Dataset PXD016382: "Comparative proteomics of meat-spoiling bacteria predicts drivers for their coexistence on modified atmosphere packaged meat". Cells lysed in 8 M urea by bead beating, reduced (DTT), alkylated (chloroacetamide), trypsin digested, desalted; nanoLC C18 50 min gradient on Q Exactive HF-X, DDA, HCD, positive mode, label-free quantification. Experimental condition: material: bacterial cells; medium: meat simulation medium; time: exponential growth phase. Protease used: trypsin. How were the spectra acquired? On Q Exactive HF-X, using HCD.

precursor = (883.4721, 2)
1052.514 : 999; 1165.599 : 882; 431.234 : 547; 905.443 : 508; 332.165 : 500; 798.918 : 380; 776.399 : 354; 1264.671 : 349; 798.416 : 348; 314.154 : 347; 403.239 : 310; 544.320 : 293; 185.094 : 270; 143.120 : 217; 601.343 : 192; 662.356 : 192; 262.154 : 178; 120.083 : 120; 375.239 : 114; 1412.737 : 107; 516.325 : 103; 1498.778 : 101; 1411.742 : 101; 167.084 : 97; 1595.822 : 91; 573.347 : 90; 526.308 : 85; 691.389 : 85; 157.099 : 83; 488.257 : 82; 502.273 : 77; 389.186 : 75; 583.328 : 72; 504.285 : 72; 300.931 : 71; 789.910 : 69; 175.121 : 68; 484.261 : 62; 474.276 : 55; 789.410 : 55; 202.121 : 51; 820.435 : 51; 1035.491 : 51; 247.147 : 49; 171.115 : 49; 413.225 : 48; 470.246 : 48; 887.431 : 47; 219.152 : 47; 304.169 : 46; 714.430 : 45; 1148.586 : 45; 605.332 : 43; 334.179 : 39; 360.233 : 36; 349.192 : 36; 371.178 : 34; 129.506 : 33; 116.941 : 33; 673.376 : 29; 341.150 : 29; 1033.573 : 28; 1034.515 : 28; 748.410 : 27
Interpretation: GIPSFVLFENGTEISR
Confidence: very high, 99%
Other possibilities: none close
Mods: none
Formula: C80H124N20O25
Monoisotopic mass: 1764.9046 Da
Observed mass: 1764.930 Da
Order not fixed by the main ion series: G1-I2
Identified fragments:
120.083 → imm(F)
143.120 → a2
157.099 → int(PS-CO)
167.084 → int(PS-H2O)
171.115 → b2
175.121 → y1
185.094 → int(PS)
219.152 → int(FV-CO)
247.147 → int(FV)
262.154 → y2
314.154 → int(PSF-H2O)
332.165 → int(PSF)
334.179 → int(SFV)
360.233 → int(FVL)
375.239 → y3
431.234 → int(PSFV)
474.276 → a5
484.261 → b5-H2O
502.273 → b5
504.285 → y4
544.320 → int(PSFVL)
573.347 → a6
583.328 → b6-H2O
601.343 → b6
605.332 → y5
662.356 → y6
691.389 → int(PSFVLF)
714.430 → b7
776.399 → y7
789.410 → y14-H2O++
789.910 → y14-NH3++
798.416 → y14++
798.918 → y14++ isotope
887.431 → y8-H2O
905.443 → y8
1035.491 → y9-NH3
1052.514 → y9
1165.599 → y10
1264.671 → y11
1411.742 → y12
1412.737 → y12 isotope
1498.778 → y13
1595.822 → y14